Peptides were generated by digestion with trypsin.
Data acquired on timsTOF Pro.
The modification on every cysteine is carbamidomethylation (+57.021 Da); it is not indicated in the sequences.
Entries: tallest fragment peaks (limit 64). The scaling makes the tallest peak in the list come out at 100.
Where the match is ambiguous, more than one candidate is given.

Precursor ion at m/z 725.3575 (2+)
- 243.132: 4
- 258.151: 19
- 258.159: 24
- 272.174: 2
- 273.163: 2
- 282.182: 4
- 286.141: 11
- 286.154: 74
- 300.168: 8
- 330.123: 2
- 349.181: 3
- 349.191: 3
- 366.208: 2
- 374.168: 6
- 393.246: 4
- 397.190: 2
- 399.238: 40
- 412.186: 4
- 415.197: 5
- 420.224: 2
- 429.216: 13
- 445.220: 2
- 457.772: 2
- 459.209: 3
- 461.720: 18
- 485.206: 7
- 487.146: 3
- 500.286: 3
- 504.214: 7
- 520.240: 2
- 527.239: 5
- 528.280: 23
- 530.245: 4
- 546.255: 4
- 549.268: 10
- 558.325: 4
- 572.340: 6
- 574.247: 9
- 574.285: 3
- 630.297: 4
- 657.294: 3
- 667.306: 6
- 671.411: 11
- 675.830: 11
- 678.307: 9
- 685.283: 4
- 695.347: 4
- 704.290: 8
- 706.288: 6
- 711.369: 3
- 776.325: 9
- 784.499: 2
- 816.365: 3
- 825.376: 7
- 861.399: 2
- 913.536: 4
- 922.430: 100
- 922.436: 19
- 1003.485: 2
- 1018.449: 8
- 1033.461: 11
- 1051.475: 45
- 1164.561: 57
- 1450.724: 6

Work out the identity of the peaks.
y3	349.191
y4	420.224
y5	549.268
y6	678.307
y7	825.376
y8	922.436
y8^2	461.720
y9	1051.475
y10	1164.561
y11^2	675.830
b2	286.154
b3	399.238
b4	528.280
y9-H2O	1033.461
y11-NH3^2	667.306
a2	258.159
a4	500.286
LE internal	243.132
WL-CO internal	272.174
WL internal	300.168
EPF internal	374.168
WLE internal	429.216
PFEEA internal	574.247

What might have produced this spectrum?
VWLEPFEEAMAK, very strong, 99%

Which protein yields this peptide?
FAD-linked oxidoreductase (CCNA_01277, A0A0H3C651), residues 229 to 240.

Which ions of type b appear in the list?
b2, b3 and b4.

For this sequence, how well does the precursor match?
Since the calculated m/z is 725.3578, the error works out to -0.4 ppm.

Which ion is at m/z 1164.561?
m/z 1164.561 = y10; the last 10 residues (LEPFEEAMAK), charge 1+.